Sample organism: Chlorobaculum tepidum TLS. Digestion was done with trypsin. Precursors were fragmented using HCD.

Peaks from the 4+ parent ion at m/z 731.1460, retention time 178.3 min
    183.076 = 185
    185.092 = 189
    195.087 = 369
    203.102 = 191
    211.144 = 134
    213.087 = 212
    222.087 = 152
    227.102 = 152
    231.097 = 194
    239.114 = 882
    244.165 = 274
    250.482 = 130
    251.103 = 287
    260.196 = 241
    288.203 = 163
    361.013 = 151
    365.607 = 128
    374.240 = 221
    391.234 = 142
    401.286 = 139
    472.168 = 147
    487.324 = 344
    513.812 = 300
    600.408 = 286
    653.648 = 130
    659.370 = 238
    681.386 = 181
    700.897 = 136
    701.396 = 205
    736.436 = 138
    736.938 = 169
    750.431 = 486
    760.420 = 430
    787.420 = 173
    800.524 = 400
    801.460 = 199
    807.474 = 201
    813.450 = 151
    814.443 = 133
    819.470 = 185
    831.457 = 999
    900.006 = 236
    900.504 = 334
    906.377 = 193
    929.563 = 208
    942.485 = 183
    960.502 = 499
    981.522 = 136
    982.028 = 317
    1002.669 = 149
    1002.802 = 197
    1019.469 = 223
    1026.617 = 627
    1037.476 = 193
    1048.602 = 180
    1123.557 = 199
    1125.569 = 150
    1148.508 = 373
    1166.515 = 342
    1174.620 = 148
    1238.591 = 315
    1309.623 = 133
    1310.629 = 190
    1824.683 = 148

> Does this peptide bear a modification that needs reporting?
Yes, the peptide has deamidation on N13.

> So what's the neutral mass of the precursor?
By the relation M = (m/z − 1.00728) × 4, M is 2920.555 Da.

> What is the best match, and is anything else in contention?
THPGIVTIKPLAN(deam)GVIADYEATEELIR
Assignment confidence: 0.90

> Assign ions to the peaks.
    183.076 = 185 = unassigned
    185.092 = 189 = unassigned
    195.087 = 369 = unassigned
    203.102 = 191 = internal TE-CO
    211.144 = 134 = internal PL
    213.087 = 212 = internal TE-H2O
    222.087 = 152 = unassigned
    227.102 = 152 = unassigned
    231.097 = 194 = internal TE
    239.114 = 882 = b2+
    244.165 = 274 = unassigned
    250.482 = 130 = unassigned
    251.103 = 287 = unassigned
    260.196 = 241 = unassigned
    288.203 = 163 = y2+
    361.013 = 151 = unassigned
    365.607 = 128 = unassigned
    374.240 = 221 = unassigned
    391.234 = 142 = unassigned
    401.286 = 139 = y3+
    472.168 = 147 = unassigned
    487.324 = 344 = unassigned
    513.812 = 300 = b10-H2O++
    600.408 = 286 = unassigned
    653.648 = 130 = unassigned
    659.370 = 238 = y5+
    681.386 = 181 = unassigned
    700.897 = 136 = b14++
    701.396 = 205 = b14++ isotope
    736.436 = 138 = unassigned
    736.938 = 169 = unassigned
    750.431 = 486 = b15++
    760.420 = 430 = y6+
    787.420 = 173 = unassigned
    800.524 = 400 = unassigned
    801.460 = 199 = b8-H2O+
    807.474 = 201 = unassigned
    813.450 = 151 = y7-H2O+
    814.443 = 133 = unassigned
    819.470 = 185 = b8+
    831.457 = 999 = y7+
    900.006 = 236 = b18++
    900.504 = 334 = b18++ isotope
    906.377 = 193 = unassigned
    929.563 = 208 = b9-H2O+
    942.485 = 183 = y8-H2O+
    960.502 = 499 = y8+
    981.522 = 136 = unassigned
    982.028 = 317 = unassigned
    1002.669 = 149 = unassigned
    1002.802 = 197 = unassigned
    1019.469 = 223 = unassigned
    1026.617 = 627 = b10-H2O+
    1037.476 = 193 = unassigned
    1048.602 = 180 = unassigned
    1123.557 = 199 = y9+
    1125.569 = 150 = unassigned
    1148.508 = 373 = unassigned
    1166.515 = 342 = unassigned
    1174.620 = 148 = unassigned
    1238.591 = 315 = y10+
    1309.623 = 133 = y11+
    1310.629 = 190 = y11+ isotope
    1824.683 = 148 = unassigned

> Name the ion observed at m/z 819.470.
The peak at m/z 819.470 is the ion b8+, which here means the first 8 residues (THPGIVTI), charge 1+.